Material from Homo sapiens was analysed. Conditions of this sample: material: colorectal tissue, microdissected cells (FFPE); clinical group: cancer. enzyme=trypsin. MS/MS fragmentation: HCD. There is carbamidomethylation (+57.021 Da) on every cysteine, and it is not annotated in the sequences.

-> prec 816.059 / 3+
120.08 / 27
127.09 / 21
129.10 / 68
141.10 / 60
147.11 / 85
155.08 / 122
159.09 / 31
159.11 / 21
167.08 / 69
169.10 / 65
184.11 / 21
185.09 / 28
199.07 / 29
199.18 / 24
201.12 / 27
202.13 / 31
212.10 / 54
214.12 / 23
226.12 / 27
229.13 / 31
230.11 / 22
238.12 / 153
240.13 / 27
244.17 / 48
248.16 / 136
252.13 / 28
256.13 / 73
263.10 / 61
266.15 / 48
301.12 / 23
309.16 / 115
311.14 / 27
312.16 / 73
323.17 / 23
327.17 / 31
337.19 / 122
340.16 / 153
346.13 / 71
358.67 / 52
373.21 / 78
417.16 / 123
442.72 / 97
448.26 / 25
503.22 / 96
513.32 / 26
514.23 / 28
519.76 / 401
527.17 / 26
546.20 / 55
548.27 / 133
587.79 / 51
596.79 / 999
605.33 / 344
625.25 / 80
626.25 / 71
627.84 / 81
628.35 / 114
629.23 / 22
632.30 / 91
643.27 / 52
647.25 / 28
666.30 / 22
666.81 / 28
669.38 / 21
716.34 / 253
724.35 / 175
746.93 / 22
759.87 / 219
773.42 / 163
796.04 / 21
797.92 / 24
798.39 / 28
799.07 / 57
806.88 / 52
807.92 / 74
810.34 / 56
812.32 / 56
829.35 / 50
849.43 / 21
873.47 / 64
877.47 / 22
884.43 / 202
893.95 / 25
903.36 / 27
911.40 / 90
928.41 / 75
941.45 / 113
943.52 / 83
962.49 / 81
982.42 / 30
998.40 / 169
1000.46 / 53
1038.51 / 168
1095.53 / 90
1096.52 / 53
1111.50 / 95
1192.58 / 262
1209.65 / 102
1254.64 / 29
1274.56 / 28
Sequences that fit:
* ENGENVWVAPSAPGPGPAPCTGGPK (0.98)
Mods: only the fixed ones | Molecular formula: C106H160N30O35S | Theoretical neutral mass: 2445.1383 Da | Explained intensity: 59% | Protein's organism: Homo sapiens | Stretches of unproven order: E1-G3, E4-V6, P10-A12, P17-A18, P19-G23
Peaks accounted for: int. PG-28 127.09, y1-18 129.10, int. AP-28 141.10, y1 147.11, int. PG 155.08, imm W 159.09, int. PS-18 167.08, int. AP 169.10, int. PS 185.09, int. GPG 212.10, int. NV 214.12, int. APG 226.12, int. APS-18 238.12, y2 244.17, int. PGP 252.13, int. APS 256.13, int. PAP 266.15, b3 301.12, int. PGPG 309.16, int. APGP 323.17, int. APSA 327.17, y7^2 358.67, y9^2 442.72, y11^2 519.76, b5-17 527.17, y12^2 548.27, y13-18^2 587.79, y13^2 596.79, b6-18 625.25, b6-17 626.25, b6 643.27, y7 716.34, y16^2 724.35, y17^2 759.87, b7-17 812.32, b7 829.35, y9 884.43, b8-17 911.40, b8 928.41, y10 941.45, b9-17 982.42, y11 1038.51, y12 1095.53, y13 1192.58